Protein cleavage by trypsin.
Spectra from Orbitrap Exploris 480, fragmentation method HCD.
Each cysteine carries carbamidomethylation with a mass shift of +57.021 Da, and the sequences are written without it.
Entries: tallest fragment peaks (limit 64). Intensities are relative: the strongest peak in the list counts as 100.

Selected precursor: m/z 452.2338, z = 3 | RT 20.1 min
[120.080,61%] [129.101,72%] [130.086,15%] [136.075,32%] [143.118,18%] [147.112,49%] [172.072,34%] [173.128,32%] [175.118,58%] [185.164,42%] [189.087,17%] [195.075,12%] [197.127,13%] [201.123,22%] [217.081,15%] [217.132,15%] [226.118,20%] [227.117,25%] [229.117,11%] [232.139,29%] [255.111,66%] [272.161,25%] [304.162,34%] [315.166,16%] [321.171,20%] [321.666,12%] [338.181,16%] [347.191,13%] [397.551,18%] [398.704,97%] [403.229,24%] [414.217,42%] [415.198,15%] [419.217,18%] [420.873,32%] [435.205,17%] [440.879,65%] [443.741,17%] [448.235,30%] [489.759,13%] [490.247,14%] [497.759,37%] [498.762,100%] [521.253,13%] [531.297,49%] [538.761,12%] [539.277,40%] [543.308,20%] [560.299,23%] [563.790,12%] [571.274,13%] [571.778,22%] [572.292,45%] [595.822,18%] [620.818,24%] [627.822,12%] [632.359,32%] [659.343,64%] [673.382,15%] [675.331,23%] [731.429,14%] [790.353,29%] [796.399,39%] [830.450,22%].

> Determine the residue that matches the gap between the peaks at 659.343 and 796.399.
Peak-to-peak difference 137.056; matches histidine (H), residue mass 137.059.

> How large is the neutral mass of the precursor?
Neutral mass = 3 × (m/z − 1.00728) = 1353.680 Da.

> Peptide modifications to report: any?
No, none.

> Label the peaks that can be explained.
498.762 [y8++], 398.704 [y6++], 659.343 [y5], 120.080 [F immonium], 175.118 [y1], 531.297 [y4], 572.292 [y9++], 414.217 [y10+++], 796.399 [y6], 304.162 [y2], 448.235 [y7++], 403.229 [y3], 620.818 [y10++], 321.171 [y5-H2O++], 338.181 [TVH internal], 490.247 [y8-NH3++], 489.759 [y8-H2O++], 321.666 [y5-NH3++], 195.075 [b2-NH3], 563.790 [y9-NH3++]

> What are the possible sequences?
NPFTVHQQVER
Chance of being right: 99%